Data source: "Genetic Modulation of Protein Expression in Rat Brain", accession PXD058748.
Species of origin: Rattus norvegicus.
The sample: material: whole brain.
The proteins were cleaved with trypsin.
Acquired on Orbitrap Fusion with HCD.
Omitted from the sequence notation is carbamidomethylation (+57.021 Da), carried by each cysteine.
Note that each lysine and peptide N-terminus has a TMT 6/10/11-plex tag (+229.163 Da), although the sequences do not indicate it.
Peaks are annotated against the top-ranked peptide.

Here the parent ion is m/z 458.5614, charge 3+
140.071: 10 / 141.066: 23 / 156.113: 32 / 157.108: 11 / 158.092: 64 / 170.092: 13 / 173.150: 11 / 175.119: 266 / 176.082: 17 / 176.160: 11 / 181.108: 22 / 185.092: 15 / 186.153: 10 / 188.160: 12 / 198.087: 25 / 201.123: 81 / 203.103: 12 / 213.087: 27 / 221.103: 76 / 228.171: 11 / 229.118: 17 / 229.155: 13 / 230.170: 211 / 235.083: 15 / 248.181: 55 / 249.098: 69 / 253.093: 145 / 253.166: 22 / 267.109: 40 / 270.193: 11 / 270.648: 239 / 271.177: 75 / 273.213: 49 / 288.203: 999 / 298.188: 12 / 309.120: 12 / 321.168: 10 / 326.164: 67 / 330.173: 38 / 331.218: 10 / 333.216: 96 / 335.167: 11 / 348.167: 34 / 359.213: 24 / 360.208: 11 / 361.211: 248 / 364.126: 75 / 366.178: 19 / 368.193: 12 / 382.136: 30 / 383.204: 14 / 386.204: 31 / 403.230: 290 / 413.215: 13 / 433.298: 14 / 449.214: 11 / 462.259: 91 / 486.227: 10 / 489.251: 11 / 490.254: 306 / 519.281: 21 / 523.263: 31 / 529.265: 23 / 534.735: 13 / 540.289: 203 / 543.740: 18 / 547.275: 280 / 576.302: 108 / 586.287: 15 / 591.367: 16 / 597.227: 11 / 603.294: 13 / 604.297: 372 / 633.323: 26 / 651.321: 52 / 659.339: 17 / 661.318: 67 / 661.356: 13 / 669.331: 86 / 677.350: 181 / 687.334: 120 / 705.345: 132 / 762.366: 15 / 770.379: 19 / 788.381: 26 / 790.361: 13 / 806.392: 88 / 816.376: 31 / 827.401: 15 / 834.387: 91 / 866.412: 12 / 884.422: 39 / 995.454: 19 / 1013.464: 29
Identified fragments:
m/z 157.108: y1-H2O
m/z 158.092: y1-NH3
m/z 175.119: y1
m/z 201.123: DL-CO internal
m/z 229.118: DL internal
m/z 230.170: tag ion
m/z 249.098: EH-H2O internal
m/z 253.093: HD internal
m/z 267.109: EH internal
m/z 270.193: y2-H2O
m/z 270.648: y4^2+
m/z 271.177: y2-NH3
m/z 288.203: y2
m/z 326.164: y5-H2O^2+
m/z 333.216: a1
m/z 335.167: y5^2+
m/z 361.211: b1
m/z 364.126: EHD-H2O internal
m/z 366.178: HDL internal
m/z 382.136: EHD internal
m/z 386.204: y3-NH3
m/z 403.230: y3
m/z 462.259: a2
m/z 486.227: b7^2+
m/z 490.254: b2
m/z 519.281: a3
m/z 523.263: y4-NH3
m/z 529.265: b3-H2O
m/z 534.735: b8-H2O^2+
m/z 540.289: y4
m/z 543.740: b8^2+
m/z 547.275: b3
m/z 576.302: a4
m/z 586.287: b4-H2O
m/z 604.297: b4
m/z 651.321: y5-H2O
m/z 669.331: y5
m/z 677.350: a5
m/z 687.334: b5-H2O
m/z 705.345: b5
m/z 770.379: y6
m/z 806.392: a6
m/z 816.376: b6-H2O
m/z 827.401: y7
m/z 834.387: b6
m/z 866.412: y8-H2O
m/z 884.422: y8
m/z 995.454: y9-H2O
m/z 1013.464: y9
Proposed peptide: MEGGTEHDLR (firm, 99%)
Mods: only the fixed ones; Molecular formula: C53[13C]4H93N16[15N]O20S; Monoisotopic mass: 1372.6608 Da; Explained intensity: 86%; Backbone bonds with an ion: 9 of 9; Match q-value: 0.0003; Residues the ladder does not order: none